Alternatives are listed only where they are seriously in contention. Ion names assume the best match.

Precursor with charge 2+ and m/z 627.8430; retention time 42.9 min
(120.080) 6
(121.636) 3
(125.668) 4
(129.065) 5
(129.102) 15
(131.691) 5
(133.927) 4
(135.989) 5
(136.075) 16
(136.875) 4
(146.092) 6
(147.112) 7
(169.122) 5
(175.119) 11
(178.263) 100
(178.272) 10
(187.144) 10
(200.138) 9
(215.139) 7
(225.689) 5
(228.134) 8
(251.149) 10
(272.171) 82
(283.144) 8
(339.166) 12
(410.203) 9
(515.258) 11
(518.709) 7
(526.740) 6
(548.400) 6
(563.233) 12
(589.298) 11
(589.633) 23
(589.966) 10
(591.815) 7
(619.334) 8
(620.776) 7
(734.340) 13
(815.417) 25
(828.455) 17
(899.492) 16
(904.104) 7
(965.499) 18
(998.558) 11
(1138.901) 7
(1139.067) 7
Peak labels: 175.119 -> y1, 272.171 -> y2, 515.258 -> y5, 828.455 -> y8, 899.492 -> y9, 998.558 -> y10, 339.166 -> b3-NH3, 410.203 -> b4-NH3, 965.499 -> b10-H2O, 619.334 -> prec-NH3 2+
Rank 1: QQVASLIGADPR
Match probability: 99%
Modifications: none
Chemical formula: C53H91N17O18
Theoretical neutral mass: 1253.6728 Da
Explained intensity: 33%
Backbone bonds with an ion: 6 of 11
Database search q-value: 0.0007

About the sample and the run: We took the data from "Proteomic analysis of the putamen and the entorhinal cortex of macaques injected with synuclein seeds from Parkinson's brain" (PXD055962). The sample: organism: Papio (baboon). Proteolysis was carried out with trypsin. Fragment spectra were generated by HCD and measured on Orbitrap Fusion Lumos.